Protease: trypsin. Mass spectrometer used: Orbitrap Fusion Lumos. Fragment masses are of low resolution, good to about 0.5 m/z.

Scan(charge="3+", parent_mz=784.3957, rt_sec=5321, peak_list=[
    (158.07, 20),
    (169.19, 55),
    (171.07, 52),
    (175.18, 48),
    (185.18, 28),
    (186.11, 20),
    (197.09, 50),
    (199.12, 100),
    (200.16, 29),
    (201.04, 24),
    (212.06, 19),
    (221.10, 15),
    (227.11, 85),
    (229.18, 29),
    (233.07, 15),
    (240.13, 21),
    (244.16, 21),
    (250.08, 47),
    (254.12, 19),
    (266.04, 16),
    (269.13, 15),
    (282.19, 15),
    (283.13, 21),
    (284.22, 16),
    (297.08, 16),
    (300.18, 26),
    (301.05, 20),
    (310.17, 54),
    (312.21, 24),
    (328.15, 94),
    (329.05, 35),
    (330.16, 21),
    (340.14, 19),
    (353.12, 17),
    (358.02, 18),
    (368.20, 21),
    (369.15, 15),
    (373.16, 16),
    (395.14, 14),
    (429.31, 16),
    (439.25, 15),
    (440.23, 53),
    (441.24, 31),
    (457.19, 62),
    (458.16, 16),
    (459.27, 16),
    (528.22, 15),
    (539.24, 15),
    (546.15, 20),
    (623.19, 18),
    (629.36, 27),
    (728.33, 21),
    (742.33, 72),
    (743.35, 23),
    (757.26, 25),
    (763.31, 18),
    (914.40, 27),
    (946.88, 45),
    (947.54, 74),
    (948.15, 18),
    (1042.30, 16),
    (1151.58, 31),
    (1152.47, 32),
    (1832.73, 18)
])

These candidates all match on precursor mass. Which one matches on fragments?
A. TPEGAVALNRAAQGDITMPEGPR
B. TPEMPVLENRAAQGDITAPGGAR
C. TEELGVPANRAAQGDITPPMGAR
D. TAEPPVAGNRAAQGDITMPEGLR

Select B (TPEMPVLENRAAQGDITAPGGAR).

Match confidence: 99%
Labelled peaks:
m/z 158.07: y1-17
m/z 171.07: a2
m/z 175.18: y1
m/z 199.12: b2
m/z 229.18: y5(2+) or y2-17
m/z 300.18: a3
m/z 310.17: b3-18
m/z 328.15: b3
m/z 429.31: y9(2+)
m/z 439.25: y5-18
m/z 457.19: y5
m/z 458.16: y5 M+1
m/z 459.27: b4
m/z 528.22: y6
m/z 629.36: y7
m/z 728.33: y15(2+)
m/z 742.33: y8
m/z 743.35: y8 M+1
m/z 914.40: y10
m/z 946.88: y19(2+)
m/z 948.15: b18(2+)
m/z 1042.30: y11